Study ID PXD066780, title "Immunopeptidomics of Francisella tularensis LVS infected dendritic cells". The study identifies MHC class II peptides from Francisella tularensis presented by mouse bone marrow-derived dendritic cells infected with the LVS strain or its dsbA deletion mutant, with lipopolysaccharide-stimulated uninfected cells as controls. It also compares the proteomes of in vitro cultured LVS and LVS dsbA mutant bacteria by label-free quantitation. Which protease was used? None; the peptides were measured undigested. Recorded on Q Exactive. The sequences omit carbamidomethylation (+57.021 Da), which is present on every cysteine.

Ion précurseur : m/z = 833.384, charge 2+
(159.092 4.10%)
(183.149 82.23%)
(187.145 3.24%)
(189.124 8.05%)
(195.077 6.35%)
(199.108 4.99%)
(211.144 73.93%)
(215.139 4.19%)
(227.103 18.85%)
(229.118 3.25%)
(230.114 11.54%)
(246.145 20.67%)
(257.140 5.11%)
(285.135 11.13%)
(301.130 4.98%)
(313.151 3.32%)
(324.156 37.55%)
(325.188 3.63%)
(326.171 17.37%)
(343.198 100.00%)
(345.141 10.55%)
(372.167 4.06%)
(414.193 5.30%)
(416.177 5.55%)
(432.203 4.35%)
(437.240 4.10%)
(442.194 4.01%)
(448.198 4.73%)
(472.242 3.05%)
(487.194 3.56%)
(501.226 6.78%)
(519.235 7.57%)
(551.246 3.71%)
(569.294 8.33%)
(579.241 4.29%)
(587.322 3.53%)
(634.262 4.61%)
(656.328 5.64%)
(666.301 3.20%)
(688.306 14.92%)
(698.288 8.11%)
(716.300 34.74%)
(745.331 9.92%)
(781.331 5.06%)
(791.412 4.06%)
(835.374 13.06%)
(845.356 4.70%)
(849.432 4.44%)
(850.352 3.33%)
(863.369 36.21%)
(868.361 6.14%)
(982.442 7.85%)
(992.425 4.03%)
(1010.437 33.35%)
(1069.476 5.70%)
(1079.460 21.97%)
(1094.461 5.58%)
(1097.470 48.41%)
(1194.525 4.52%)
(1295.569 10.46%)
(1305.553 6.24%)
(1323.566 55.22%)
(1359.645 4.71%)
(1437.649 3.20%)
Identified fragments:
- 183.149: internal PL-CO
- 199.108: internal PE-CO
- 211.144: internal PL
- 227.103: internal PE
- 229.118: y2-NH3
- 230.114: b2
- 246.145: y2
- 257.140: internal HF-CO
- 285.135: internal HF
- 301.130: internal YH
- 324.156: internal PEP
- 325.188: y3-H2O
- 326.171: y3-NH3
- 343.198: y3
- 345.141: b3
- 372.167: internal AYH
- 416.177: b4
- 432.203: internal HFF
- 437.240: internal PEPL
- 448.198: internal YHF
- 472.242: y4
- 487.194: internal DAYH
- 519.235: internal AYHF
- 551.246: a5
- 569.294: y5
- 579.241: b5
- 656.328: y6
- 688.306: a6
- 698.288: b6-H2O
- 716.300: b6
- 835.374: a7
- 845.356: b7-H2O
- 863.369: b7
- 982.442: a8
- 992.425: b8-H2O
- 1010.437: b8
- 1069.476: a9
- 1079.460: b9-H2O
- 1097.470: b9
- 1194.525: b10
- 1295.569: a11
- 1305.553: b11-H2O
- 1323.566: b11
Match: TQDAYHFFSPEPLN
Match probability: 0.99
Modified residues: none; Chemical formula: C77H104N18O24; Calculated monoisotopic mass: 1664.7471 Da; Share of listed intensity explained: 88%; Cleavages seen: 11 of 13; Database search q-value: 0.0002; From protein: Membrane-spanning 4-domains subfamily A member 6D (Ms4a6d, Q99N07); Observed mass: 1664.753 Da; Residues the ladder does not order: T1-Q2, L13-N14